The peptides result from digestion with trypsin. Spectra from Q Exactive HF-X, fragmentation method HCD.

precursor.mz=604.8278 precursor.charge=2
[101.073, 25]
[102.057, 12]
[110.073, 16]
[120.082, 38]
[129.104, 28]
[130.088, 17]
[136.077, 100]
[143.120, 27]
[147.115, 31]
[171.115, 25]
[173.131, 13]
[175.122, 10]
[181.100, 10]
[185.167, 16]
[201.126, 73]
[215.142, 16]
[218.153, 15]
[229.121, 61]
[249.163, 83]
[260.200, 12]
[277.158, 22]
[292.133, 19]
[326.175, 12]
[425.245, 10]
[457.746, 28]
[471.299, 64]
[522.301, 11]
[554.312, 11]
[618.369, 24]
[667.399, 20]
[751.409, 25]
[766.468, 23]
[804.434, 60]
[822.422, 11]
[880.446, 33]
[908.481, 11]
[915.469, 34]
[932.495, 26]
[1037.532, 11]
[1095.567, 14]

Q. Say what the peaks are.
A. 147.12 is y1, 260.20 is y2, 471.30 is y4, 618.37 is y5, 804.43 is y7, 932.50 is y8, 1095.57 is y9, 277.16 is b2, 129.10 is y1-H2O, 130.09 is y1-NH3, 915.47 is y8-NH3, 457.75 is y8-H2O(2+), 249.16 is a2, 292.13 is internal-YQ, 101.07 is Q immonium, 102.06 is E immonium, 120.08 is F immonium, 136.08 is Y immonium

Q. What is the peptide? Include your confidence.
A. IYQGEFPNLK
Confidence in the match: near certain

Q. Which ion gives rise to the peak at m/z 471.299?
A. The m/z 471.299 peak is y4, meaning the last 4 residues (PNLK), charge 1+.

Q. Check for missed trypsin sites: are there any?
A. No missed sites.

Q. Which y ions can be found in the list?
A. y1, y2, y4, y5, y7, y8 and y9.